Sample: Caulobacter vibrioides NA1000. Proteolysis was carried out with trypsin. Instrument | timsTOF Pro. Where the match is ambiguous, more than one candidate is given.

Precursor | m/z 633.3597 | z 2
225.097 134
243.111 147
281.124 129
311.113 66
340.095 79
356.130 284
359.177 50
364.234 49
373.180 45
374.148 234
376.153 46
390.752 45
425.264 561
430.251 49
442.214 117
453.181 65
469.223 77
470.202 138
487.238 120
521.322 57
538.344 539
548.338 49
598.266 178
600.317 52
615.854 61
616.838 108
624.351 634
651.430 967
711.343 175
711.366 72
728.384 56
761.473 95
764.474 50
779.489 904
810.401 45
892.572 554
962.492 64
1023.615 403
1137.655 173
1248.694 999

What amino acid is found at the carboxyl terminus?
It is arginine (R).

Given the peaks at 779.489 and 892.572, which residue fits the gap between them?
The difference is 113.083, which corresponds to leucine or isoleucine (L/I), residue mass 113.084.

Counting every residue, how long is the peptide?
It contains 10 residues.

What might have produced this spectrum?
QNMLQLIHLR (near certain)

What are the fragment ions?
425.264: y3 +HLR | 538.344: y4 +I | 651.430: y5 +L | 779.489: y6 +Q | 892.572: y7 +L | 1023.615: y8 +M | 1137.655: y9 +N | 243.111: b2 +QN | 374.148: b3 +M | 487.238: b4 +L | 728.384: b6 +QL | 521.322: y4-NH3 | 225.097: b2-H2O | 469.223: b4-H2O | 470.202: b4-NH3 | 598.266: b5-NH3 | 711.343: b6-NH3 | 624.351: precursor-H2O++ | 359.177: NML internal | 364.234: LIH internal

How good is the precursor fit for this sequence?
Error in ppm: -2.0 (calculated m/z 633.3610).